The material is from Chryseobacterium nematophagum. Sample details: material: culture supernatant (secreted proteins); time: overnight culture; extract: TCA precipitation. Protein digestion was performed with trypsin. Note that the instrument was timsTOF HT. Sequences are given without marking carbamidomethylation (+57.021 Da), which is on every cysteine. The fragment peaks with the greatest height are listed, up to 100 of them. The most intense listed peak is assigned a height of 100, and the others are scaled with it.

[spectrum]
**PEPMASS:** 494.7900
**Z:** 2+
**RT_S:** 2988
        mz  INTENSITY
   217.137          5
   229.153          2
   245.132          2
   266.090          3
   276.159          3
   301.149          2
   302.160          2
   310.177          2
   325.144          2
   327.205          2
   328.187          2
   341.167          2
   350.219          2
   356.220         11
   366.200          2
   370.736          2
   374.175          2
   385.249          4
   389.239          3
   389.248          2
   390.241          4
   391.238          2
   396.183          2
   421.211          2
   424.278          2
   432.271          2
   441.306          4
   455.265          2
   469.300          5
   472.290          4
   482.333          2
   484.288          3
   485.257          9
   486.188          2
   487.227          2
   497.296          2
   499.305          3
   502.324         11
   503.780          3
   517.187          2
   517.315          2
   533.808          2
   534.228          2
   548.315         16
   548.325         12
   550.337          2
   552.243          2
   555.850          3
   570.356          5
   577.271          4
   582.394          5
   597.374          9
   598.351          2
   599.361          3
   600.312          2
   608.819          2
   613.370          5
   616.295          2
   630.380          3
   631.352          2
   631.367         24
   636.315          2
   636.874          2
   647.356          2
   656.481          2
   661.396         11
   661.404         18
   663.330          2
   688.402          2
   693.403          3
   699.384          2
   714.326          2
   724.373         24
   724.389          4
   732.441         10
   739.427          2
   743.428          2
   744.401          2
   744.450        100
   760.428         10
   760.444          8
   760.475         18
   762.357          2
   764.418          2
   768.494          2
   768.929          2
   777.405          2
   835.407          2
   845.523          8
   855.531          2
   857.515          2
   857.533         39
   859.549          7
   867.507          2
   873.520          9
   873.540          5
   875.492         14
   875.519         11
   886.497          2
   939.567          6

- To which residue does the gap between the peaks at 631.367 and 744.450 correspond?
  That is a gap of 113.083, so it matches leucine or isoleucine (L/I) (residue mass 113.084).

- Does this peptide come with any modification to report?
  No, there is none to report.

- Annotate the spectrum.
  389.239 y(3) +LEK
502.324 y(4) +L
631.367 y(5) +E
744.450 y(6) +L
857.533 y(7) +I
245.132 b(2) +MI
217.137 a(2)
356.220 int(ILE)
469.300 int(ILEL)
485.257 int(ELLE)

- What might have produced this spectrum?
  MILELLEK (secure)

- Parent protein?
  Type III effector (D1632_13980, A0A3M7L9J4), residues 1 to 8.

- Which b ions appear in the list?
  b2.

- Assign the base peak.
  That peak, m/z 744.450, is y(6): the last 6 residues (LELLEK), charge 1+.